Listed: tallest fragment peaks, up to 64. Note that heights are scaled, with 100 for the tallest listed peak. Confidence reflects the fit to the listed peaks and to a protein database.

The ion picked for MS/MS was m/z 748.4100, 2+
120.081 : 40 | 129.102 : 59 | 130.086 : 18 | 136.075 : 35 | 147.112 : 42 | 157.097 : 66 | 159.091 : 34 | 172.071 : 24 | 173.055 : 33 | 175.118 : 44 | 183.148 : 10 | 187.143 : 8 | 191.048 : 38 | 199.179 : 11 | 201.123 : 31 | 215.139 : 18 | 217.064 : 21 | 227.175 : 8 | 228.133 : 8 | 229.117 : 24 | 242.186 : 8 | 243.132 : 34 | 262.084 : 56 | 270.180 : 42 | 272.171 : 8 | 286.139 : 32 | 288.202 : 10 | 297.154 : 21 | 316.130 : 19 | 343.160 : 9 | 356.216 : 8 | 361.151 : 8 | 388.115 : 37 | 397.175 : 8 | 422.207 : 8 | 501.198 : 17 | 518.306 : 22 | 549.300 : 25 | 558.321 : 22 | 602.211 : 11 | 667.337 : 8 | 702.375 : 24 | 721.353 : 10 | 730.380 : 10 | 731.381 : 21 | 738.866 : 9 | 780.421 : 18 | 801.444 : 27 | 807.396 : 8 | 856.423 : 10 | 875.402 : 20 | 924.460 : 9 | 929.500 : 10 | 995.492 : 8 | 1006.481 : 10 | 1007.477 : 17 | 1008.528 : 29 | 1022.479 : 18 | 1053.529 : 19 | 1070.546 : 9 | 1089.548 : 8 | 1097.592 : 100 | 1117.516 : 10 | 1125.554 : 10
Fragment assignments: y1 +K (147.112), y6 (702.375), y7 +V (801.444), y8 +Q (929.500), y10 +PA (1097.592), y10²⁺ (549.300), b1 +(+43.01)-L (157.097), b2 +L (270.180), y1-NH3 (130.086), a1 (129.102), a2 (242.186), internal-PAQ (297.154)
Best match: (+43.01)-LLEPAQVQQLADK
Probability correct: 90%
Lower-ranked matches: none in contention
Formula: C65H110N18O22; Monoisotopic mass: 1494.8042 Da; Mass error: +0.8 ppm; Bonds covered: 7 of 12; Taxon: Homo sapiens; Precursor neutral mass: 1494.805 Da; Stretches of unproven order: P4-A5, Q8-D12

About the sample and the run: Sample from Homo sapiens. Sample conditions: run type: fraction series; strain: HEK293; material: cells; dose: 1 mg peptide; fraction: 01. Enzymatic digestion was performed using trypsin. The technique used to fragment the peptides was HCD.